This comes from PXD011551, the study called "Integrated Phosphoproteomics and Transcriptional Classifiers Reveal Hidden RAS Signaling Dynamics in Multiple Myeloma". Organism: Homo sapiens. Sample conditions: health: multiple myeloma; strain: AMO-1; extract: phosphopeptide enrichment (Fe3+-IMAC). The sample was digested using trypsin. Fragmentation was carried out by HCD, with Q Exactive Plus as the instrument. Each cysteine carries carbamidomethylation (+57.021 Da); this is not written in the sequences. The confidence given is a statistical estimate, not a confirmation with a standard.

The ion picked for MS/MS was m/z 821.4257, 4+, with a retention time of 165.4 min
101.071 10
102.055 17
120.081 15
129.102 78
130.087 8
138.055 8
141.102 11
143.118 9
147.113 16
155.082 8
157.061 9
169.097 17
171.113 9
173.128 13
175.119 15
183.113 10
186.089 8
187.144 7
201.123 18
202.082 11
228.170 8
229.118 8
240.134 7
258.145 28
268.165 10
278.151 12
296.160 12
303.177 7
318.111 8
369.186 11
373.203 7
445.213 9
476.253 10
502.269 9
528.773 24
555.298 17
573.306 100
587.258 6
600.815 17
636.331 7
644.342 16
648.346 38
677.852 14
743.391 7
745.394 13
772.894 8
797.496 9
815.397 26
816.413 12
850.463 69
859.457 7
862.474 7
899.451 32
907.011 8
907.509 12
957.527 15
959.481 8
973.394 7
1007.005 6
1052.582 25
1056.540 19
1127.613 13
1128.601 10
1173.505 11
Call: VKKQELANSSDATLPDRPLS(ph)PPLTAPPTMK
Match confidence: 0.90
Mods: phosphorylation on S20; Formula: C140H237N38O48PS; Theoretical neutral mass: 3281.6731 Da; Bonds covered: 12 of 29; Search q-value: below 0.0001; Source protein: Rap1 GTPase-activating protein 2 (RAP1GAP2, Q684P5); Taxon: Homo sapiens; Precursor neutral mass: 3281.674 Da
Fragment matches:
101.071 10 Q immonium
102.055 17 E immonium
120.081 15 ?
129.102 78 y1-H2O
130.087 8 y1-NH3
138.055 8 ?
141.102 11 int. AP-CO
143.118 9 ?
147.113 16 y1
155.082 8 ?
157.061 9 ?
169.097 17 int. AP
171.113 9 ?
173.128 13 ?
175.119 15 ?
183.113 10 ?
186.089 8 int. AN
187.144 7 ?
201.123 18 ?
202.082 11 int. NS
228.170 8 b2
229.118 8 ?
240.134 7 ?
258.145 28 ?
268.165 10 ?
278.151 12 y2
296.160 12 int. PPT
303.177 7 ?
318.111 8 ?
369.186 11 int. PDR
373.203 7 y7++
445.213 9 ?
476.253 10 y4
502.269 9 ?
528.773 24 ?
555.298 17 y5-H2O
573.306 100 y5
587.258 6 ?
600.815 17 b11++
636.331 7 b12++
644.342 16 y6
648.346 38 ?
677.852 14 b13-H2O++
743.391 7 b14++
745.394 13 y7
772.894 8 ?
797.496 9 b7
815.397 26 ?
816.413 12 ?
850.463 69 y16-H3PO4++
859.457 7 ?
862.474 7 ?
899.451 32 y16++
907.011 8 y17-H3PO4++
907.509 12 y17-H3PO4++ 13C
957.527 15 y18-H3PO4++
959.481 8 ?
973.394 7 ?
1007.005 6 ?
1052.582 25 y10
1056.540 19 ?
1127.613 13 ?
1128.601 10 ?
1173.505 11 ?